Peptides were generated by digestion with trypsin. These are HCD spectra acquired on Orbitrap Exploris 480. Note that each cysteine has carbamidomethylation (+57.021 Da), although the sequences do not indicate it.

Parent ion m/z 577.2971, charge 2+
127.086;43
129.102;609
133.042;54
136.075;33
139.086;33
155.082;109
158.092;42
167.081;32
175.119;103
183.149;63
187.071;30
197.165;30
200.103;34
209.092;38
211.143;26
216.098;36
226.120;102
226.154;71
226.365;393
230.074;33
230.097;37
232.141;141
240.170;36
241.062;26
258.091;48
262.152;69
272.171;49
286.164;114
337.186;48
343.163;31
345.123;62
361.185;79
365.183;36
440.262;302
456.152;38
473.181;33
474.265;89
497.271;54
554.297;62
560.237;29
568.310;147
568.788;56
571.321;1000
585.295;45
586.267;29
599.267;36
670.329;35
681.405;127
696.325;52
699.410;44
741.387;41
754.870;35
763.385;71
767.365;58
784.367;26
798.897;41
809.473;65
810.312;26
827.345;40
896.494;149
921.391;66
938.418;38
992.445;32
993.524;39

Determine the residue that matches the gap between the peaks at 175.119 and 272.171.
Taking the difference yields 97.052, in agreement with proline (P), residue mass 97.053.

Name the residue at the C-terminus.
Arginine, i.e. R.

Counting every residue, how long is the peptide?
It contains 10 residues.

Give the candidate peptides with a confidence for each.
CPSQLQPAPR (prob. 0.90)

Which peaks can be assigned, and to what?
y1 175.119 | y2 272.171 | y4 440.262 | y6 681.405 | y8 896.494 | b2 258.091 | b3 345.123 | b4 473.181 | b5 586.267 | y1-17 158.092 | b4-17 456.152 | a1 133.042 | a2 230.097 | int. PSQLQ 554.297

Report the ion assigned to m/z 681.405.
The annotation at m/z 681.405 is y6, which stands for the last 6 residues (LQPAPR), charge 1+.